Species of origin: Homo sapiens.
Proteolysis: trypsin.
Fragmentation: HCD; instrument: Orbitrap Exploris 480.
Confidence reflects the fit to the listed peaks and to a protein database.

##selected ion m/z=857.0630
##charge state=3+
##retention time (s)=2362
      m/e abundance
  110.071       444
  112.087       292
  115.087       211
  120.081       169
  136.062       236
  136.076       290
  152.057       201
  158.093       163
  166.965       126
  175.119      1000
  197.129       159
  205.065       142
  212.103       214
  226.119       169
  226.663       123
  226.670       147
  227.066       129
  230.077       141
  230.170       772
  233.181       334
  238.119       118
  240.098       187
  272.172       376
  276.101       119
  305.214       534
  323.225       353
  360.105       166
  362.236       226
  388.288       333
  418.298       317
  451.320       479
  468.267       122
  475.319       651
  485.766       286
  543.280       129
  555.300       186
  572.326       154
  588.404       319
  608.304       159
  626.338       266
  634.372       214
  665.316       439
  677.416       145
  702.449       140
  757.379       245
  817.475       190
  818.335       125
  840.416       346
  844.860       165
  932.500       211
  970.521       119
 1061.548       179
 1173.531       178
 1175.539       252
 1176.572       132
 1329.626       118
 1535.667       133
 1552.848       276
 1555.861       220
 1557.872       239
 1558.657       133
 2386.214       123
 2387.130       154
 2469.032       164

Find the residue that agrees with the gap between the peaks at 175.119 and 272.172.
Difference 97.053, in line with proline (P) (residue mass 97.053).

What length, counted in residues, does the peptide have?
The peptide has 20 residues.

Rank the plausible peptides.
(+304.21)-GIINDDEDDEDLM(+15.99)MASGRPR
ID confidence: 90%
Also possible: (+304.21)-GIINDDEDDEDLMM(+15.99)ASGRPR, probability 5%
Too few site-determining ions to place the modification firmly.

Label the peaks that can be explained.
175.119 → y1
475.319 → b2
305.214 → cleaved tag
272.172 → y2
588.404 → b3
112.087 → immonium R-NH3
626.338 → y6-NH3
757.379 → y7-NH3
362.236 → b1
932.500 → b6
817.475 → b5
555.300 → y5-NH3
1061.548 → b7
360.105 → internal DDE
158.093 → y1-NH3
572.326 → y5
702.449 → b4
1535.667 → b11
1176.572 → b8
468.267 → y4-NH3
970.521 → y9-CH4SO
1329.626 → y12-CH4SO

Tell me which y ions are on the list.
y1, y2 and y5.